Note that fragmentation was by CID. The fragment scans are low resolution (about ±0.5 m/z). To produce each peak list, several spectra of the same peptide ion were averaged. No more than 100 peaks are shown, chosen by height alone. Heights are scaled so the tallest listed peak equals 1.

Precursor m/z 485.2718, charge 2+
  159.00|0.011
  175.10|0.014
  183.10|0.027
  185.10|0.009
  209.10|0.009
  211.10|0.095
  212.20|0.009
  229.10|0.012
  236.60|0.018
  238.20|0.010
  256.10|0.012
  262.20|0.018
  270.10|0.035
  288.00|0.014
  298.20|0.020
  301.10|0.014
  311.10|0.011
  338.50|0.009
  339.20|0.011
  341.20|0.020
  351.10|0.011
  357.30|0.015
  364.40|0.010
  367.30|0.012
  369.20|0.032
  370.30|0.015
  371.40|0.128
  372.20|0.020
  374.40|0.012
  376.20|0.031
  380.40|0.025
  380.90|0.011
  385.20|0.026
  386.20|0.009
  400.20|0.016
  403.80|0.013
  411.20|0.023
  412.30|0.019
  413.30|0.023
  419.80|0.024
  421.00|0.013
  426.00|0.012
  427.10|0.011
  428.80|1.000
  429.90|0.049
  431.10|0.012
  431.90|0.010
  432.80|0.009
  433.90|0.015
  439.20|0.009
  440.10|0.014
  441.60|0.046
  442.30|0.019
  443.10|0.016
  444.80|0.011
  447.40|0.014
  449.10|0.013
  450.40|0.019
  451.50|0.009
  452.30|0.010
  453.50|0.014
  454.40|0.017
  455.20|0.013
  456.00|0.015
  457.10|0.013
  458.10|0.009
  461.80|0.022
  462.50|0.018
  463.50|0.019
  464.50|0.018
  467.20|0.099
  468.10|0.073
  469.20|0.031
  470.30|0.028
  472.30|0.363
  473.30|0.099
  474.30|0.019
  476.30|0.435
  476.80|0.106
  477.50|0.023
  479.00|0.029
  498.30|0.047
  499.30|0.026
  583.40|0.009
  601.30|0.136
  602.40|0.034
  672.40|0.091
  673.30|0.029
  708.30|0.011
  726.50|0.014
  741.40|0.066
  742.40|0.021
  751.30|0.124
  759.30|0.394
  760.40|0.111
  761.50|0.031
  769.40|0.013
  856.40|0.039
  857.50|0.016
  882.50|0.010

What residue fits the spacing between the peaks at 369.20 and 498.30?
With a residue mass of 129.04, glutamate (E) matches the gap of 129.10.

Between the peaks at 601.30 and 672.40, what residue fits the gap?
They sit 71.10 apart, and that matches alanine (A) (residue mass 71.04).

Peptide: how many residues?
9 amino acid residues.

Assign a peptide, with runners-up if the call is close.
{"LPSAEPLSR": 0.99}

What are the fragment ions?
a2 183.10
b2 211.10
a3 270.10
b3 298.20
a4 341.20
b4 369.20
y7-H2O++ 371.40
y8++ 428.80
y4 472.30
y4 isotope 473.30
parent-H2O++ 476.30
b5 498.30
y5 601.30
y5 isotope 602.40
y6 672.40
y6 isotope 673.30
y7-H2O 741.40
y7 759.30
y7 isotope 760.40
y8 856.40
y8 isotope 857.50

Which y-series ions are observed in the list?
y4, y5, y6, y7 and y8.